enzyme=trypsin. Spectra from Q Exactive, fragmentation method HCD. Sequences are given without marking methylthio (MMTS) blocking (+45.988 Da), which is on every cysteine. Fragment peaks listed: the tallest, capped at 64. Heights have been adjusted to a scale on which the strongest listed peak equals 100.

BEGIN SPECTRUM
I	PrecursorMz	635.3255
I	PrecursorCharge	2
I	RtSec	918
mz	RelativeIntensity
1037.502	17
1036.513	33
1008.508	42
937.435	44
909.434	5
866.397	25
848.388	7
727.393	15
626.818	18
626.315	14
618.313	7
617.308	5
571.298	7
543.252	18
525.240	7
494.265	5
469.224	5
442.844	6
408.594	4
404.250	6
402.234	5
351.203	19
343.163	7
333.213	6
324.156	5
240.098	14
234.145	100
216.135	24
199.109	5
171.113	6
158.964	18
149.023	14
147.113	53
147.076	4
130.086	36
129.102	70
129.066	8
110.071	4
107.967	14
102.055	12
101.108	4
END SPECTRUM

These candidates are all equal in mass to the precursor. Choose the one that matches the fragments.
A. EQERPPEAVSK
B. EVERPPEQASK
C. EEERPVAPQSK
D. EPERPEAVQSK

It is A, EQERPPEAVSK.

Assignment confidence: high, 99%
Assignments:
ion	m/z
imm(K)	101.108
a1	102.055
y1-H2O	129.102
y1-NH3	130.086
y1	147.113
internal-AV	171.113
y2-H2O	216.135
y2	234.145
b2-H2O	240.098
internal-PPE	324.156
y3	333.213
y4	404.250
b8++	469.224
b4-H2O	525.240
b4	543.252
precursor-H2O++	626.315
precursor-NH3++	626.818
y7	727.393
b7-H2O	848.388
b7	866.397
b8	937.435
a9	1008.508
b9	1036.513